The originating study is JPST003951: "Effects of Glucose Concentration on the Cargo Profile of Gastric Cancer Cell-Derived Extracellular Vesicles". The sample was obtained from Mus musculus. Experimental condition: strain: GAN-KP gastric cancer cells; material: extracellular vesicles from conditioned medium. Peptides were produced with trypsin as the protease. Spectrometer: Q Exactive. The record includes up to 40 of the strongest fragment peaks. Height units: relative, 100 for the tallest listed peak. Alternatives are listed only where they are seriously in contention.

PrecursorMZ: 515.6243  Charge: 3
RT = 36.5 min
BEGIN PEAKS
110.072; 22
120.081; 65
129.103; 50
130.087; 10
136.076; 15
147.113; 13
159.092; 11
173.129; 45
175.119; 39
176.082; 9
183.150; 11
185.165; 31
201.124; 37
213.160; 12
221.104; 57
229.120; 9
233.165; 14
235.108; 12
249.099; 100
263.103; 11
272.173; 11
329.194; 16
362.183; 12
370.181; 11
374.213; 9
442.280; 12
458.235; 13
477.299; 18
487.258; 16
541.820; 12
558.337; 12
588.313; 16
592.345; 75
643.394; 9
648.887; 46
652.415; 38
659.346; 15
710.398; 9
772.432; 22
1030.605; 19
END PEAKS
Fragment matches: 175.119 (y1 +R) | 458.235 (y4 +PGE) | 477.299 (y8(2+)) | 541.820 (y9(2+) +E) | 592.345 (y10(2+) +T) | 648.887 (y11(2+) +I) | 249.099 (b2 +(-17.03)-QH) | 362.183 (b3 +I) | 710.398 (y6-NH3) | 221.104 (a2) | 110.072 (H immonium)
Peptide call: (-17.03)-QHITELIIRPGER, probability 99%
Mods: cyclisation to pyroglutamate on the N-terminus; Formula: C68H113N21O20; Error: +2.6 ppm; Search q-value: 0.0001; Protein: CUB domain-containing protein 1 (Cdcp1, Q5U462); Precursor neutral mass: 1543.851 Da; Order taken from the database: Q1-H2, L6-R9, P10-E12